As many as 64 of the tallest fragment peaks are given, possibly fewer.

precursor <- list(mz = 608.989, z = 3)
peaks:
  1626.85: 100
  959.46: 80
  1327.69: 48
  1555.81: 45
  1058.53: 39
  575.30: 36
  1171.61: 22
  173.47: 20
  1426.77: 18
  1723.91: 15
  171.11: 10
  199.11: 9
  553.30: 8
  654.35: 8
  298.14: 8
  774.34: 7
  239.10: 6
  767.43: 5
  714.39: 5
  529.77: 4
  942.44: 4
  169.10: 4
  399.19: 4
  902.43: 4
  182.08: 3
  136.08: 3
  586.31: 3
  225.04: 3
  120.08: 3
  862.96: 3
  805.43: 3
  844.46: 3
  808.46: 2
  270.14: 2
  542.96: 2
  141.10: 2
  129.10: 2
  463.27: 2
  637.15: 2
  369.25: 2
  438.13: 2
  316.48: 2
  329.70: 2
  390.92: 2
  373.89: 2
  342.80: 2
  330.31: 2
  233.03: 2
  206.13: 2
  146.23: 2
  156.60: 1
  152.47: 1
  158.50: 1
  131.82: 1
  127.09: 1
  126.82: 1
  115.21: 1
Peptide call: TPAEVGVLVGKDRSSFY
Certainty: very strong
Other possibilities: none
Formula: C82H129N21O26; Monoisotopic mass: 1823.9418 Da; Matched intensity: 86%; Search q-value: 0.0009; Protein match: Profilin-1 (PFN1, P07737); Residues: 44-60
Peak labels:
120.08 → imm. F
136.08 → imm. Y
141.10 → PA-CO internal
169.10 → PA internal
171.11 → a2
182.08 → y1
199.11 → b2
270.14 → b3
298.14 → PAE internal
369.25 → VGVL internal
399.19 → b4
529.77 → y9²⁺
553.30 → PAEVGV internal
575.30 → y16³⁺
586.31 → y10²⁺
654.35 → b7
767.43 → b8
774.34 → y6
902.43 → y7
942.44 → y8-NH3
959.46 → y8
1058.53 → y9
1171.61 → y10
1327.69 → y12
1426.77 → y13
1555.81 → y14
1626.85 → y15
1723.91 → y16

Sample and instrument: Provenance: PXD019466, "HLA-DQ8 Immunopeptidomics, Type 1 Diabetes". The origin of the sample is Homo sapiens. Sample details: material: B lymphoblastoid cells (EBV-transformed), HLA-DQ8 immunopurified peptides; extract: anti-HLA-DQ immunoaffinity, acid elution. No protease step here; the peptides were measured undigested. Instrument = Orbitrap Fusion.